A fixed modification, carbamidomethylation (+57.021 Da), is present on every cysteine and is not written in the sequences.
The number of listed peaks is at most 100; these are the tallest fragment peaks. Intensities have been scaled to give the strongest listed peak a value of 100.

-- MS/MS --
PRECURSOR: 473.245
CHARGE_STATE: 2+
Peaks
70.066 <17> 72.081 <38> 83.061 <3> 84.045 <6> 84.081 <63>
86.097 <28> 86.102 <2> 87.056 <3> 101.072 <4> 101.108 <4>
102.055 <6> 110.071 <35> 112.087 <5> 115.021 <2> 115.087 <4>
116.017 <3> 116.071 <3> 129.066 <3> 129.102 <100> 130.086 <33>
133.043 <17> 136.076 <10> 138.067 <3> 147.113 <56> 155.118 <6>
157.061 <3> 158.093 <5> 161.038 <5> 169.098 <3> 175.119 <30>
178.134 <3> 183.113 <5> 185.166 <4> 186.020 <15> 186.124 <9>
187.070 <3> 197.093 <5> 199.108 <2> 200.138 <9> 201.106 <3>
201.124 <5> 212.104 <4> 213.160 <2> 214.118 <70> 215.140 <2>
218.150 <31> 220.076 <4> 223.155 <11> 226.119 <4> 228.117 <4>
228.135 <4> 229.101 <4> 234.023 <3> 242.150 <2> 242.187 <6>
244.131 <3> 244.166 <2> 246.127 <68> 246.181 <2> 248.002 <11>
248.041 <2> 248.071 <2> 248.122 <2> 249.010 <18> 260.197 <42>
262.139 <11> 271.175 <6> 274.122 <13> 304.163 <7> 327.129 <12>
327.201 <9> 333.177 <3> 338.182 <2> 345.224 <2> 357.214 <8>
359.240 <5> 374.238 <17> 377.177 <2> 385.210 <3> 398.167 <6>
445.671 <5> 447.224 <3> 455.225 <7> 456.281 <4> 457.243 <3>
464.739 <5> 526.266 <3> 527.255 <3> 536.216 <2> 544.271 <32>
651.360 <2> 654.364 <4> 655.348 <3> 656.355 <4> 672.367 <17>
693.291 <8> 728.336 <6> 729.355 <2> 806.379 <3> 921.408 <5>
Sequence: CIKPNDAK [almost certain, 99%]
Formula: C39H68N12O13S
Matched intensity: 49%
Taxon: Rattus norvegicus
Observed mass: 944.475 Da
Order not fixed by the main ion series: C1-I2
Ion assignments: 129.102: y1-H2O; 246.127: a2; 84.081: imm(K-NH3); 147.113: y1; 130.086: y1-NH3; 544.271: y5; 218.150: y2; 86.097: imm(L/I); 672.367: y6; 70.066: imm(P); 133.043: a1; 274.122: b2; 327.129: internal PND; 200.138: y2-H2O; 455.225: internal KPND; 398.167: internal PNDA; 728.336: b6; 201.124: y2-NH3; 101.108: imm(K); 526.266: y5-H2O; 447.224: y4; 333.177: y3; 87.056: imm(N)

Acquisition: The sample originates from Rattus norvegicus. Sample conditions: material: bone marrow mesenchymal stem cells (lysate); pull-down: IgG control; extract: immunoprecipitate. The proteins underwent trypsin digestion. MS used: Q Exactive. Peaks come from MaxQuant's processed lists, in which most multiply charged fragments are given as 1+.